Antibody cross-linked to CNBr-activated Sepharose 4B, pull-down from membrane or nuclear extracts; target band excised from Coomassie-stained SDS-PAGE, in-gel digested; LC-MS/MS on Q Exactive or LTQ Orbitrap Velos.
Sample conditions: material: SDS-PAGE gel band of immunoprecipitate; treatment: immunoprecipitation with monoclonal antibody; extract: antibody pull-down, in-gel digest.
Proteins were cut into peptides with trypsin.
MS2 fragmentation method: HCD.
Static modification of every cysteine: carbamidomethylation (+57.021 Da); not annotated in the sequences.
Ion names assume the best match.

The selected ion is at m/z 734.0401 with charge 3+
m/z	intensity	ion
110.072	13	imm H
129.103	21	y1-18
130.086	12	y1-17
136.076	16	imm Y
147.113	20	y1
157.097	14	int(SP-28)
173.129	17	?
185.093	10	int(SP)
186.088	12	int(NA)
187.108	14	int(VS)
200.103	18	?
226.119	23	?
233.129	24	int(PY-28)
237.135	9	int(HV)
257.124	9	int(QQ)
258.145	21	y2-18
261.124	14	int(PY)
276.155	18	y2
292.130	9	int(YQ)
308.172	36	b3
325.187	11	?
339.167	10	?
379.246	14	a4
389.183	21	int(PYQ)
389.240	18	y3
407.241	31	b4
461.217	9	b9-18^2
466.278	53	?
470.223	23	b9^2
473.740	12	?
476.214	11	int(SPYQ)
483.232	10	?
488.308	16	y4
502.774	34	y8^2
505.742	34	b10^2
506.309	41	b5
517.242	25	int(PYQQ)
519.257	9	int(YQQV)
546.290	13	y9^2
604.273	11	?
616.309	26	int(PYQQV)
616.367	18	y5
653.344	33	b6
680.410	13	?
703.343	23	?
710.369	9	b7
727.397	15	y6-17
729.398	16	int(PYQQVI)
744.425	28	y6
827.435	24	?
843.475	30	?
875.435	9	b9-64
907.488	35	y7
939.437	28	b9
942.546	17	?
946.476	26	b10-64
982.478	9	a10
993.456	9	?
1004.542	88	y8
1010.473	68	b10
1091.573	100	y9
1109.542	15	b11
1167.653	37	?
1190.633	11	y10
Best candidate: LGHVVM(+15.99)GN(+0.98)NAVSPYQQVIEK
Assignment confidence: low
Alternatives: LGHVVM(+15.99)GNN(+0.98)AVSPYQQVIEK, low
The site of the modification is ambiguous.
Measured neutral mass: 2199.098 Da